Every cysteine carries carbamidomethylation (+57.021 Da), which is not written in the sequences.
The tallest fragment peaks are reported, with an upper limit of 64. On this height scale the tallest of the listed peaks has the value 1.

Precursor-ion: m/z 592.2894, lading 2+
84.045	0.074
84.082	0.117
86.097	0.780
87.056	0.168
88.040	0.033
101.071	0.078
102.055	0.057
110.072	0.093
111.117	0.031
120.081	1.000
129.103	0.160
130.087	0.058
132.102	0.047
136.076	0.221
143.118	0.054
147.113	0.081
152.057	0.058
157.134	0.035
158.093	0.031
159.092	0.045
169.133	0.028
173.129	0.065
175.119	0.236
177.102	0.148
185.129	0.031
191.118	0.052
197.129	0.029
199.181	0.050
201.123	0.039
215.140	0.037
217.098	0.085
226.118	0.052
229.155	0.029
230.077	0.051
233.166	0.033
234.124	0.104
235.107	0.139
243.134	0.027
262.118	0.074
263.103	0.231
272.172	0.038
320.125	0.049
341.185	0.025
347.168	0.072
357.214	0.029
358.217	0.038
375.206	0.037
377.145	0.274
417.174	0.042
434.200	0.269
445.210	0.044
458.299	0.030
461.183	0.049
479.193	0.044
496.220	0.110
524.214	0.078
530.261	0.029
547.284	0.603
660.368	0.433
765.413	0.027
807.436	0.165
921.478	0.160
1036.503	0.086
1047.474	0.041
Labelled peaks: y1 +R = 175.119, y3 +GD = 347.168, y4 +S = 434.200, y5 +I = 547.284, y6 +I = 660.368, y7 +F = 807.436, y8 +N = 921.478, y9 +D = 1036.503, b2 +FD = 263.103, b3 +N = 377.145, b4 +F = 524.214, y1-17 = 158.093, y4-17 = 417.174, y5-17 = 530.261, a2 = 235.107, a4 = 496.220, int. IS-28 = 173.129, int. IS = 201.123, int. DN = 230.077, int. NF-28 = 234.124, int. NF = 262.118, int. NFI = 375.206, immonium L/I = 86.097, immonium N = 87.056, immonium D = 88.040, immonium F = 120.081
Assignment: FDNFIISGDR
Match probability: 99%
Elemental formula: C53H78N14O17
Calculated mass: 1182.5669 Da
Error: -2.3 ppm
Explained intensity: 70%
Backbone bonds with an ion: 8 of 9
Protein match: Calnexin (Canx, P35564)
Residues: 436-445
Species: Mus musculus
Termini: one end was not made by the enzyme
Order taken from the database: G8-D9

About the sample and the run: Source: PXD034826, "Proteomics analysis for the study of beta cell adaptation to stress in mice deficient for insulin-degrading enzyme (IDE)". The sample was prepared from Mus musculus. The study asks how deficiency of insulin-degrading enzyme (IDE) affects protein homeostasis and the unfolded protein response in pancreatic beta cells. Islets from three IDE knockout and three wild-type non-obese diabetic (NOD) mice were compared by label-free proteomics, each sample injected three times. The sample: strain: NOD; material: pancreatic islets. Peptides were generated by digestion with trypsin. The mass spectrometer used for acquisition was timsTOF. Where isotope peaks gave a fragment's charge, it was converted to its singly charged m/z.